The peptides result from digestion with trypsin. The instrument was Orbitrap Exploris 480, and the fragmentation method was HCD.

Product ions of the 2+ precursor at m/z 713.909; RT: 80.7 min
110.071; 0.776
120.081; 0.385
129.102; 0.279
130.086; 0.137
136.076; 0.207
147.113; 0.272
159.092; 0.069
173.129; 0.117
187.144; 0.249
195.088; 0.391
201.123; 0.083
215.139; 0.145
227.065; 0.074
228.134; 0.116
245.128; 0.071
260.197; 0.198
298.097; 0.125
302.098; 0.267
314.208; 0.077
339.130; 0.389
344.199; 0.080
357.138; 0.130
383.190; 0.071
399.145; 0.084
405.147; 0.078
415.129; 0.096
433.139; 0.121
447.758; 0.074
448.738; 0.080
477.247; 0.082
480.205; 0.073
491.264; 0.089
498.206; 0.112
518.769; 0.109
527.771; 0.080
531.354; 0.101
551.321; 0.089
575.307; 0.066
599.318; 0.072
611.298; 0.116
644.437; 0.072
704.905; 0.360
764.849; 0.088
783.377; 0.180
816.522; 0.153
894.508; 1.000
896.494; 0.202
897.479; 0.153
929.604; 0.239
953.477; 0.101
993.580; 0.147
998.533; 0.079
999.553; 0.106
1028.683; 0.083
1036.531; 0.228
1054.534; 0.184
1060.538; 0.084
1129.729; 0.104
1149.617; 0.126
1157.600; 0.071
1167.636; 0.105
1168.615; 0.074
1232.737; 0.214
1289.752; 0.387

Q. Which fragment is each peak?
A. y1 +K = 147.113, y2 +L = 260.197, y5 +GTI = 531.354, y6 +L = 644.437, y8 +TA = 816.522, y9 +L = 929.604, y10 +V = 1028.683, y11 +T = 1129.729, y12 +C = 1232.737, y13 +G = 1289.752, b2 +HG = 195.088, b3 +C = 298.097, b4 +T = 399.145, b5 +V = 498.206, b6 +L = 611.298, b8 +TA = 783.377, b9++ +L = 448.738, b10 +G = 953.477, b10++ = 477.247, b11 +T = 1054.534, b11++ = 527.771, b12 +I = 1167.636, y1-H2O = 129.102, y1-NH3 = 130.086, b5-H2O = 480.205, b8-H2O++ = 383.190, b11-H2O = 1036.531, b11-H2O++ = 518.769, b12-H2O = 1149.617, b12-H2O++ = 575.307, p-H2O++ = 704.905, int(TV-CO) = 173.129, int(LT-CO) = 187.144, int(TV) = 201.123, int(LT) = 215.139, int(TVL) = 314.208, immonium H = 110.071

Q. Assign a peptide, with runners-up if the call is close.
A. HGCTVLTALGTILK 99%